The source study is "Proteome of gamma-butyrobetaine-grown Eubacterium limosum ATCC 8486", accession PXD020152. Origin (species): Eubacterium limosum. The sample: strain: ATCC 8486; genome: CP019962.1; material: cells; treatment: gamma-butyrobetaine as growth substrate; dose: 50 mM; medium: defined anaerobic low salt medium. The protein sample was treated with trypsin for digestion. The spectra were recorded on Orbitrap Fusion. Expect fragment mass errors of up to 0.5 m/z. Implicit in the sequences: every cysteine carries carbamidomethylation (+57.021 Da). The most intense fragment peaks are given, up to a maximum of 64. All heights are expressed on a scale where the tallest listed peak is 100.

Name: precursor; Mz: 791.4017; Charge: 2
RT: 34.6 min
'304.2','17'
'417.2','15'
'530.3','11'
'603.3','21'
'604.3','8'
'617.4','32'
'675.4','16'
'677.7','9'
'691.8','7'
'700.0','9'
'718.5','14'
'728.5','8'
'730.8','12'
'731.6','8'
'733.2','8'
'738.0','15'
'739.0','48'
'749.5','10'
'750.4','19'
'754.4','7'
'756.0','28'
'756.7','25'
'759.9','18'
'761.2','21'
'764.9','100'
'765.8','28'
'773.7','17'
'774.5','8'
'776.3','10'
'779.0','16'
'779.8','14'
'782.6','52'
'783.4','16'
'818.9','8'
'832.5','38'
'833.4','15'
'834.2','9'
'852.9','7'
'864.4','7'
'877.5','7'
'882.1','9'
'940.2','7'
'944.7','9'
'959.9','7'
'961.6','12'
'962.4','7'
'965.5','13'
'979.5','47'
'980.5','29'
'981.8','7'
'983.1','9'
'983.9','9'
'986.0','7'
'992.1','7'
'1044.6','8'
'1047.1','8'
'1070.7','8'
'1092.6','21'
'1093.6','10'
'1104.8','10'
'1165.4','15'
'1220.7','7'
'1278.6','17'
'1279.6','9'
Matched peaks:
| m/z | ion |
|---|---|
| 782.6 | p-H2O²⁺ |
| 979.5 | y8 |
| 832.5 | y7 |
| 617.4 | y5 |
| 980.5 | y8 13C |
| 603.3 | b5 |
| 1092.6 | y9 |
| 750.4 | b6 |
| 1278.6 | b11 |
| 304.2 | y2 |
| 675.4 | y11²⁺ |
| 833.4 | y7 13C |
| 417.2 | y3 |
| 1165.4 | b10 |
| 718.5 | y6 |
| 965.5 | b8 |
| 530.3 | y4 |
| 1093.6 | y9 13C |
| 1279.6 | b11 13C |
| 604.3 | b5 13C |
| 733.2 | b6-NH3 |
| 864.4 | b7 |
| 1220.7 | y10 |
Sequence: TMEQLFNTSLIER [near certain]
Modified residues: none; Elemental formula: C68H112N18O23S; Mass error: +1.3 ppm; Matched intensity: 43%; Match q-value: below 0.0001; Observed mass: 1580.789 Da; Stretches of unproven order: T1-M2, E12-R13